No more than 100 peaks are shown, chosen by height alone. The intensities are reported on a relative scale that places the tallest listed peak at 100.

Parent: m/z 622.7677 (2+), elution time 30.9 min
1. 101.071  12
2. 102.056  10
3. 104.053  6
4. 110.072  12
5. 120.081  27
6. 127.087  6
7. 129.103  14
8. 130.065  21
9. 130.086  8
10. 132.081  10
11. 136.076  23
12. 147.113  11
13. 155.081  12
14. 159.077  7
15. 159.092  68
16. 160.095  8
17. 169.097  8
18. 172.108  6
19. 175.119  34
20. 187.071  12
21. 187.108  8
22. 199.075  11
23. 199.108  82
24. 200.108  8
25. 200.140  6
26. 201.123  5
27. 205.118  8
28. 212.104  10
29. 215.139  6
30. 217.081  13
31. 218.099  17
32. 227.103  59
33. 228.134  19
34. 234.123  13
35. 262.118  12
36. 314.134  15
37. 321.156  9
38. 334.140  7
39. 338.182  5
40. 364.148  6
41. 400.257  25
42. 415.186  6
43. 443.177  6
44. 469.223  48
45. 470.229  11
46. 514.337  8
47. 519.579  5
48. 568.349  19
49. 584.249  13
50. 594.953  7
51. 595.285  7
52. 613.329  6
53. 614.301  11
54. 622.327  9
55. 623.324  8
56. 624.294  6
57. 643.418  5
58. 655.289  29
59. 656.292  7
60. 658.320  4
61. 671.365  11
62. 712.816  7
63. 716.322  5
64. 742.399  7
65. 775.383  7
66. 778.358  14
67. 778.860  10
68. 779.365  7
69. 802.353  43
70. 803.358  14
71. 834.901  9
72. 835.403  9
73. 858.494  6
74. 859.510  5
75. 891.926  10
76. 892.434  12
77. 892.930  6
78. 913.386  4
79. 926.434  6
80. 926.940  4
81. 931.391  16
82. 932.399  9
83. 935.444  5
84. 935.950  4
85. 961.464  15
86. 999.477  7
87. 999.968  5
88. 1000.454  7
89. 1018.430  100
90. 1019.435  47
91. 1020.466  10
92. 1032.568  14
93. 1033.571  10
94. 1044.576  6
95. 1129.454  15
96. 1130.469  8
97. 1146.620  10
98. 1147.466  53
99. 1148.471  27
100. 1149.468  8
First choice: PESEFADMYR, high
Chemical formula: C54H77N13O19S; Intensity explained: 53%; Bonds covered: 9 of 9
Fragment annotation: 102.056 is imm E, 104.053 is imm M, 120.081 is imm F, 136.076 is imm Y, 159.077 is int AD-CO, 175.119 is y1, 187.071 is int AD, 199.108 is a2, 217.081 is int ES, 227.103 is b2, 314.134 is b3, 321.156 is y2-NH3, 334.140 is int FAD, 338.182 is y2, 364.148 is int SEF, 443.177 is b4, 469.223 is y3, 470.229 is y3 M+1, 584.249 is y4, 655.289 is y5, 656.292 is y5 M+1, 802.353 is y6, 803.358 is y6 M+1, 913.386 is y7-H2O, 931.391 is y7, 932.399 is y7 M+1, 1018.430 is y8, 1019.435 is y8 M+1, 1129.454 is y9-H2O, 1147.466 is y9, 1148.471 is y9 M+1, 1149.468 is y9 M+2

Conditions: Digested with trypsin. Acquisition was done on Q Exactive.